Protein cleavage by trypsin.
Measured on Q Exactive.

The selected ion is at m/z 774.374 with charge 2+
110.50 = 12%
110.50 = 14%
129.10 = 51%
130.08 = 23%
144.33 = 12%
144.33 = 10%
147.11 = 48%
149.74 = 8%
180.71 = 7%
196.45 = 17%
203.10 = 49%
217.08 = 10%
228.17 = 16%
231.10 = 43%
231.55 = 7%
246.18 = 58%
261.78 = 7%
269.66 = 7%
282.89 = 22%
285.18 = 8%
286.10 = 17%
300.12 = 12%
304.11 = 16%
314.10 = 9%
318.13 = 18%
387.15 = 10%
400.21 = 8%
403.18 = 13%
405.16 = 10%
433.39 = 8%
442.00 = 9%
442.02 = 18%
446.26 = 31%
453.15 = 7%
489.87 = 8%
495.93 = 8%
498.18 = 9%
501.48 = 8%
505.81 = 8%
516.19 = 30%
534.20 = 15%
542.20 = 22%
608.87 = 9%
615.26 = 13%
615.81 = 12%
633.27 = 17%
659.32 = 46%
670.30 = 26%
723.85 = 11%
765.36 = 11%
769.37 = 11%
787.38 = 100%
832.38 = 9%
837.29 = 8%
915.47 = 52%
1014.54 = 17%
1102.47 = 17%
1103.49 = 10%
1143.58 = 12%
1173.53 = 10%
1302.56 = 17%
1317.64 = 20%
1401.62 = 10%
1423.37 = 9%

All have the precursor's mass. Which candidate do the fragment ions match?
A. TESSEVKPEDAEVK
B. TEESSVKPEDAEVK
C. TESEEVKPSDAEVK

A, that is, TESSEVKPEDAEVK. Matched ions (b and y): 20 for A, 16 for B and 13 for C.

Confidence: very high, 99%
Ion assignments: {"129.10": "y1-H2O", "130.08": "y1-NH3", "147.11": "y1", "203.10": "a2", "217.08": "int(ES)", "228.17": "y2-H2O", "231.10": "b2", "246.18": "y2", "286.10": "int(ESS-H2O)", "300.12": "b3-H2O", "304.11": "int(ESS)", "318.13": "b3", "387.15": "b4-H2O", "403.18": "int(SSEV)", "405.16": "b4", "446.26": "y4", "516.19": "b5-H2O", "534.20": "b5", "542.20": "int(PEDAE)", "615.26": "b6-H2O", "615.81": "y11^2+", "633.27": "b6", "659.32": "y12^2+", "723.85": "y13^2+", "765.36": "precursor-H2O^2+", "769.37": "y7-H2O", "787.38": "y7", "915.47": "y8", "1014.54": "y9", "1102.47": "b10", "1143.58": "y10", "1173.53": "b11", "1302.56": "b12", "1317.64": "y12", "1401.62": "b13"}